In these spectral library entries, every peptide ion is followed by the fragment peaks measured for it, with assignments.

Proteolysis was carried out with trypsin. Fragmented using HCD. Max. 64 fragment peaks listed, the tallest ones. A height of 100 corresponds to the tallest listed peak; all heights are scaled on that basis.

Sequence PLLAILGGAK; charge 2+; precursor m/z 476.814
102.055, 6
105.724, 6
110.072, 12
115.124, 6
120.081, 21
129.103, 15 [y1-H2O+]
130.087, 12 [y1-NH3+]
136.076, 9
147.113, 18 [y1+]
157.098, 12
173.129, 6
183.150, 100 [a2+]
185.129, 7 [int. LA]
211.145, 54 [b2+]
237.137, 8
260.198, 7
274.206, 5
275.169, 7 [y3+]
324.231, 10 [b3+]
332.193, 22 [y4+]
347.271, 5
355.356, 6
412.255, 6
445.279, 24 [y5+]
554.580, 6
558.363, 14 [y6+]
629.399, 39 [y7+]
655.377, 6
742.482, 74 [y8+]
855.574, 25 [y9+]
ID confidence: 0.99

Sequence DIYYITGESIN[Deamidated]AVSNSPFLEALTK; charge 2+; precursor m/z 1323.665
201.124, 17 [a2+]
215.139, 8 [int. IT]
229.119, 20 [b2+]
248.161, 15 [y2+]
262.152, 15
299.140, 15 [int. YY-CO]
318.144, 12
327.135, 14 [int. YY]
336.156, 9
347.161, 12
361.243, 9 [y3+]
378.204, 7 [int. YIT]
392.182, 100 [b3+]
432.284, 21 [y4+]
440.220, 9 [int. IYY]
449.241, 8
527.253, 12 [a4+]
555.247, 62 [b4+]
561.325, 14 [y5+]
633.292, 13
640.331, 9 [a5+]
656.291, 12
668.329, 21 [b5+]
674.410, 13 [y6+]
769.377, 12 [b6+]
842.363, 8
890.443, 7
918.533, 28 [y8+]
955.446, 11 [b8+]
1005.571, 14 [y9+]
1024.467, 9 [b9-H2O+]
1042.472, 8 [b9+]
1119.600, 11 [y10+]
1206.640, 41 [y11+]
1305.702, 27 [y12+]
1306.724, 18
1340.597, 8
1341.603, 11
1376.744, 27 [y13+]
1377.721, 18
1441.660, 9
1442.646, 11
1473.742, 8
1474.722, 7
1491.774, 72 [y14+]
1493.794, 15
1554.745, 10
1555.732, 12
1604.857, 18 [y15+]
1683.818, 15
1691.893, 31 [y16+]
1798.796, 10
1799.839, 8
1869.896, 8
1877.938, 17 [y18+]
1878.977, 23
1879.939, 8
1925.858, 8
1926.895, 20
1979.010, 22 [y19+]
1981.030, 8
1997.909, 9
2093.070, 9
2098.952, 11
ID confidence: 0.98

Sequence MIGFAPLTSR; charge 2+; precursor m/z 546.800
120.081, 22 [immonium F]
129.103, 22
136.076, 13
139.507, 6
147.113, 13
171.077, 10
172.116, 19
175.120, 7 [y1+]
187.144, 8 [int. LT-CO]
188.103, 14
198.088, 8
199.181, 8
201.548, 6
215.139, 9 [int. LT]
216.099, 20
217.137, 93 [a2+]
227.176, 9
235.108, 9
245.132, 15 [b2+]
257.139, 11
262.141, 13
276.133, 10
285.133, 34
302.155, 14 [b3+]
311.169, 8
335.192, 8
375.226, 9
409.204, 13
410.202, 9
427.209, 11
473.217, 8
476.285, 8 [y4+]
538.291, 17 [parent-NH3++]
573.341, 40 [y5+]
574.337, 8
644.370, 23 [y6+]
651.378, 22
764.456, 20
765.445, 7
791.449, 12 [y7+]
848.464, 100 [y8+]
877.539, 15
ID confidence: 0.99